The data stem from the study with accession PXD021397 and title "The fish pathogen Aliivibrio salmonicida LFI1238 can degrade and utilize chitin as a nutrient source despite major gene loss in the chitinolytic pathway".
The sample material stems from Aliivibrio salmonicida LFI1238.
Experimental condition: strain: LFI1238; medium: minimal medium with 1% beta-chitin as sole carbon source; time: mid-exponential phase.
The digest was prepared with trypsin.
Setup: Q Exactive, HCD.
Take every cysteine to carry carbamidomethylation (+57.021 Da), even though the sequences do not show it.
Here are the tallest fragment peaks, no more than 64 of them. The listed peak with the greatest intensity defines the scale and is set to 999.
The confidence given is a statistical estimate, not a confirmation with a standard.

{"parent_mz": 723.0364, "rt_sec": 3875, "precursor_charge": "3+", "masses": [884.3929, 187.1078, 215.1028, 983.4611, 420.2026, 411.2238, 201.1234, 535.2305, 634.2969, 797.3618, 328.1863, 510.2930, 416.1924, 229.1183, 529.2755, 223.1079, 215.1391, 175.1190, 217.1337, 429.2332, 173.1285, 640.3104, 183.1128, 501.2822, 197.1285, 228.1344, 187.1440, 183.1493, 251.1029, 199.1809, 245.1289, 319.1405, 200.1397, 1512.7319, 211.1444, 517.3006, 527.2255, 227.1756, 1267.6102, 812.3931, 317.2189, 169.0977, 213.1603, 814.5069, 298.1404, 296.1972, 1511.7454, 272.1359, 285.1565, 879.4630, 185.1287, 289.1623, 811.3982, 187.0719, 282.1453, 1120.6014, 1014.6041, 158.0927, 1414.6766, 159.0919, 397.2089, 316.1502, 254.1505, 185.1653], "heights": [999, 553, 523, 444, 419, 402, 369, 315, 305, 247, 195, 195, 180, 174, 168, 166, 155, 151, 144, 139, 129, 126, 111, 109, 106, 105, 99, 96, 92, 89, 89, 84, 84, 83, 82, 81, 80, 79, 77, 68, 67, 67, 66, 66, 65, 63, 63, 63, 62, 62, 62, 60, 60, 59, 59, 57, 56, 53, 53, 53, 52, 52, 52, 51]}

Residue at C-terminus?
Arginine (R)

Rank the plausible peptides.
DVLTVQPFGNIVSYVDMNR - very high, 99%

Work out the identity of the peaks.
y1 at 175.1190, y2 at 289.1623, y3 at 420.2026, y4 at 535.2305, y5 at 634.2969, y6 at 797.3618, y7 at 884.3929, y8 at 983.4611, y11 at 1267.6102, y12 at 1414.6766, b2 at 215.1028, b3 at 328.1863, b4 at 429.2332, y1-NH3 at 158.0927, y2-NH3 at 272.1359, y14-H2O 2+ at 811.3982, b4-H2O at 411.2238, b5-H2O at 510.2930, a2 at 187.1078, internal-TV-CO at 173.1285, internal-TV-H2O at 183.1128, internal-VL-CO at 185.1653, internal-LT-CO at 187.1440, internal-LT-H2O at 197.1285, internal-VQ-CO at 200.1397, internal-TV at 201.1234, internal-VL at 213.1603, internal-LT at 215.1391, internal-PF-CO at 217.1337, internal-SY-CO at 223.1079, internal-VQ at 228.1344, internal-PF at 245.1289, internal-SY at 251.1029, internal-GNI at 285.1565, internal-FGN at 319.1405, internal-PFGN at 416.1924, internal-PFGNI at 529.2755